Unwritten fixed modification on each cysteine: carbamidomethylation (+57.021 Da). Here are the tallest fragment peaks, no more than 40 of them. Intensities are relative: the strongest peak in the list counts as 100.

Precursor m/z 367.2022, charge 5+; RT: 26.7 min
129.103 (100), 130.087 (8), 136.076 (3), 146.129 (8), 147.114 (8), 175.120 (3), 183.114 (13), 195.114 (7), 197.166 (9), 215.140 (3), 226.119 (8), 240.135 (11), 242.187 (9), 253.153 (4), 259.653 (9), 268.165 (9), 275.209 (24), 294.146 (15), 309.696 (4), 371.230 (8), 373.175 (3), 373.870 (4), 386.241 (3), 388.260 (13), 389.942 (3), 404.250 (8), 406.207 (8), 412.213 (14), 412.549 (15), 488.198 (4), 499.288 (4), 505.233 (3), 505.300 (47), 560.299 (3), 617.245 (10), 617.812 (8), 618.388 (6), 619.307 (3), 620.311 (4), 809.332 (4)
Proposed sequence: KIEQVDKEDEITEKK (prob. 99%)
Formula: C78H134N20O30
Precursor error: +9.3 ppm
Intensity explained: 66%
Organism: Homo sapiens
Measured neutral mass: 1830.975 Da
Peak assignments: y1 +K 147.114, y2 +K 275.209, y3 +E 404.250, y4 +T 505.300, y4(2+) 253.153, y5 +I 618.388, y5(2+) 309.696, y9(2+) 560.299, y9(3+) 373.870, y10(2+) +D 617.812, y10(3+) 412.213, b2 +KI 242.187, b3 +E 371.230, b4 +Q 499.288, y1-H2O 129.103, y1-NH3 130.087, y3-H2O 386.241, int(DKE) 373.175, int(DKED) 488.198, y10(3+)+i 412.549

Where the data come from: Origin (species): Homo sapiens. Digested with trypsin. Method used for fragmentation: HCD.